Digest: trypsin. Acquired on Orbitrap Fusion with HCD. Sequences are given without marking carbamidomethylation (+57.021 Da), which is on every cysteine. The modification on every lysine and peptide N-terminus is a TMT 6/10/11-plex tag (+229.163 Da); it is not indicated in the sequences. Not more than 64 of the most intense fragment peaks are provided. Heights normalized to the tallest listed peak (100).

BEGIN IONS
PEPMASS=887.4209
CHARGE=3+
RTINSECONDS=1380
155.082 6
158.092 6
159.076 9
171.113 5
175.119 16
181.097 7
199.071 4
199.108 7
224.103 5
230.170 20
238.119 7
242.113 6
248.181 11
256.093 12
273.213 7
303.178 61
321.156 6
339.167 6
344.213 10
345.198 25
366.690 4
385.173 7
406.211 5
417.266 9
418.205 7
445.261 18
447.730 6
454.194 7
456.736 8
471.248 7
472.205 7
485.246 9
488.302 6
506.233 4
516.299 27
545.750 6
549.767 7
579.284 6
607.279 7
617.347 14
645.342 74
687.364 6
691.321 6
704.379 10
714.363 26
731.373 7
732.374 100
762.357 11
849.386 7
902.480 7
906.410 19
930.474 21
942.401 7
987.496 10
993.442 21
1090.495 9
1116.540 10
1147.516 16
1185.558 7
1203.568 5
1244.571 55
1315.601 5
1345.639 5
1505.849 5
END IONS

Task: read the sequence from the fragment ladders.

Converting the precursor at m/z 887.4209 (3+) to neutral mass gives 2659.241 Da.

y ladder, read from the C-terminal end, beginning with water plus a proton (19.018):
y1 175.119: +156.101 = R
y(n) 303.178: +128.059 = a gap that fits Q, or A + G (order open)
y(n) 418.205: +115.027 = D
y(n) 691.321: +273.116 = a gap that fits C(+57.02) + L/I, or S + W (order open)
y(n) 762.357: +71.036 = A
y(n) 849.386: +87.029 = S
y(n) 906.410: +57.024 = G
y(n) 993.442: +87.032 = S
y(n) 1090.495: +97.053 = P
y(n) 1147.516: +57.021 = G
y(n) 1244.571: +97.055 = P
y(n) 1315.601: +71.030 = A
How far from the last y ion to MH+? 1344.65 = a gap, left open

Series: b; read from: N-terminus; start: a proton (1.007):
b1 344.213: +343.206 = N with the terminal +229.16
b2 445.261: +101.048 = T
b3 516.299: +71.038 = A
b4 645.342: +129.043 = E
b5 732.374: +87.032 = S
b7 930.474: +198.100 = a gap that fits P + T (order open)
b8 987.496: +57.022 = G
b9 1116.540: +129.044 = E
b10 1203.568: +87.028 = S
b12 1345.639: +142.071 = perhaps A + A

That gives NTAES[198.100 Da]GES[142.071 Da]APGPSGSA[273.116 Da]D[128.059 Da]R; these steps do not settle the rest.

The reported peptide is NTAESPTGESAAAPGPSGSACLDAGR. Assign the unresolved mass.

198.100 Da is PT, whose residues add up to 198.100.
142.071 Da is AA, whose residues add up to 142.074.
273.116 Da is C[Carbamidomethyl]L, whose residues add up to 273.115.
128.059 Da is AG, whose residues add up to 128.059.
Peptide mass: 2659.235 Da (calculated).

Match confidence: 99%
Peak identities:
* 155.082 = int PG
* 158.092 = y1-NH3
* 159.076 = int TG
* 171.113 = int PT-CO
* 175.119 = y1
* 181.097 = int PT-H2O
* 199.108 = int PT
* 224.103 = int GPS-H2O
* 230.170 = cleaved tag
* 242.113 = int GPS
* 303.178 = y3
* 339.167 = int PGPS
* 344.213 = b1
* 385.173 = int AESP
* 417.266 = a2
* 418.205 = y4
* 445.261 = b2
* 472.205 = int PTGES
* 488.302 = a3
* 516.299 = b3
* 545.750 = y11++
* 617.347 = a4
* 645.342 = b4
* 691.321 = y6
* 704.379 = a5
* 714.363 = b5-H2O
* 732.374 = b5
* 762.357 = y7
* 849.386 = y8
* 902.480 = a7
* 906.410 = y9
* 930.474 = b7
* 987.496 = b8
* 993.442 = y10
* 1090.495 = y11
* 1116.540 = b9
* 1147.516 = y12
* 1185.558 = b10-H2O
* 1203.568 = b10
* 1244.571 = y13
* 1315.601 = y14
* 1345.639 = b12